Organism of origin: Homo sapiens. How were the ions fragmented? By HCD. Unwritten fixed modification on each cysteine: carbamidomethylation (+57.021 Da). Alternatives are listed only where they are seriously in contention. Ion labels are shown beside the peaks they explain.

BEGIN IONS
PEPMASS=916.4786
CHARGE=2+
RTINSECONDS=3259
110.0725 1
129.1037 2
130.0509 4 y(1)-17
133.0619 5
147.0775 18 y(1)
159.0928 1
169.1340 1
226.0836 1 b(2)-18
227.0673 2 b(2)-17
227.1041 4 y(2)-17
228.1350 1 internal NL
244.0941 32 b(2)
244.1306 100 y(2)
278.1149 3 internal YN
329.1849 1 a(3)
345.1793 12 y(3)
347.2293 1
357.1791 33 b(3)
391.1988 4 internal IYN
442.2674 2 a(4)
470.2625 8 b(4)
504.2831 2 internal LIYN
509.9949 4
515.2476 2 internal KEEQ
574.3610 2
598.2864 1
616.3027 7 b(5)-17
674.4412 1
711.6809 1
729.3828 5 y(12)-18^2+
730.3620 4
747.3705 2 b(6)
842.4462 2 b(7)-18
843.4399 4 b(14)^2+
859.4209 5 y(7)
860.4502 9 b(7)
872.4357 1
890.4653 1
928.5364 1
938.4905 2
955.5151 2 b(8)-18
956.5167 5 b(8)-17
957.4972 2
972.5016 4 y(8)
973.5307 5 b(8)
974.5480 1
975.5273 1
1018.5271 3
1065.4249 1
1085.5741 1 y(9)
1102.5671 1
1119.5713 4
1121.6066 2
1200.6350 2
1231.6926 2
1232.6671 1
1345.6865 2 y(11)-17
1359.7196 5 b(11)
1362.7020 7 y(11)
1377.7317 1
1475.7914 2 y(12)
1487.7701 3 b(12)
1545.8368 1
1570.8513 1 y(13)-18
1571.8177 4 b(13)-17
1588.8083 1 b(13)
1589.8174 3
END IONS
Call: DQLIYNLLKEEQTPQ, 0.99
Elemental formula: C81H130N20O28; Calculated mass: 1830.9363 Da; Error: +3.4 ppm; Intensity explained: 84%; Cleavages seen: 10 of 14; From protein: L-lactate dehydrogenase A chain (LDHA, P00338); Position in protein: 6-20; Measured neutral mass: 1830.943 Da